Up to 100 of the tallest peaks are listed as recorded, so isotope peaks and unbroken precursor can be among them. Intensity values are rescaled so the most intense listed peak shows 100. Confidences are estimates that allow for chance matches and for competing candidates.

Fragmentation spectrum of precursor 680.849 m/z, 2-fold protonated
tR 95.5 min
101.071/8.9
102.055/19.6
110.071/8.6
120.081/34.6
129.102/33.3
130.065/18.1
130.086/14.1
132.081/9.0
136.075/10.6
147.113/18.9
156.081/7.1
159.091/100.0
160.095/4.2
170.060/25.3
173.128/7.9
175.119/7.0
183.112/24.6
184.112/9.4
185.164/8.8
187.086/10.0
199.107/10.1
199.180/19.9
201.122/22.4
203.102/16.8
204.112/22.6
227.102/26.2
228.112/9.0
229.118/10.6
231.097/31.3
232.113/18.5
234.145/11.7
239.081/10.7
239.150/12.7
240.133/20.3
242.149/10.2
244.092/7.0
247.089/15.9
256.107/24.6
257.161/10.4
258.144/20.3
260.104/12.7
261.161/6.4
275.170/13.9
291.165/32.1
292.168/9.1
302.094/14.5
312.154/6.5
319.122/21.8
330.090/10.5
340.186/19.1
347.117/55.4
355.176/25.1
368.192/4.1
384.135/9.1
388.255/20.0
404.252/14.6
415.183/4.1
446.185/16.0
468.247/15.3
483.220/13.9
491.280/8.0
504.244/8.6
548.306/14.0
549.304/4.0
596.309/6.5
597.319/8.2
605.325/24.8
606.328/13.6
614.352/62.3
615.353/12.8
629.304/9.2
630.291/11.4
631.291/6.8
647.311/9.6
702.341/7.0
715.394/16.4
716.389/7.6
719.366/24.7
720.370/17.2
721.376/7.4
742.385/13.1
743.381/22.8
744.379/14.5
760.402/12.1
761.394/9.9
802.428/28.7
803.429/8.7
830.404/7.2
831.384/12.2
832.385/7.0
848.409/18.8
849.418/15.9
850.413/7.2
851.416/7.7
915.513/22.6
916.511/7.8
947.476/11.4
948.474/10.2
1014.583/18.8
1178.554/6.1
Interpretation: WC[+57.0215]VLSTPEIQK (confidence 99%)
Modifications: carbamidomethylation on C2
Monoisotopic mass: 1359.6857 Da
Matched intensity: 36%
Cleavages seen: 8 of 10
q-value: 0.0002
From protein: Melanotransferrin (MELTF, P08582)
Protein positions: 368-378
Peak labels:
- y1, 147.113
- y2, 275.170
- y3, 388.255
- y5, 614.352
- y6, 715.394
- y7, 802.428
- y8, 915.513
- y9, 1014.583
- b2, 347.117
- b3, 446.185
- y1-H2O, 129.102
- y1-NH3, 130.086
- y2-NH3, 258.144
- y5-NH3, 597.319
- a2, 319.122
- int(PEI), 340.186
- int(STPE), 415.183
- int(PEIQ), 468.247
- imm Q, 101.071
- imm E, 102.055
- imm W, 159.091
- imm W M+1, 160.095
- y5 M+1, 615.353
- y7 M+1, 803.429
- y8 M+1, 916.511
Probably mixed in: QKGADFLVTEVENGGSLGSK (3+, m/z 679.35): y2 234.145, b2 257.161, y3 291.165, y4 404.252, y5 491.280, y6 548.306, y7 605.325, b6 647.311, y8 719.366, b7 760.402, y9 848.409, y10 947.476

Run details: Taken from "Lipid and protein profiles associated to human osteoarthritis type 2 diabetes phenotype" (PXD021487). Sample from Homo sapiens. Sample conditions: material: cartilage tissue; clinical group: osteoarthritis; extract: tryptic peptide digest. The digestion used trypsin. The spectra come from Q Exactive, and fragmentation was by HCD.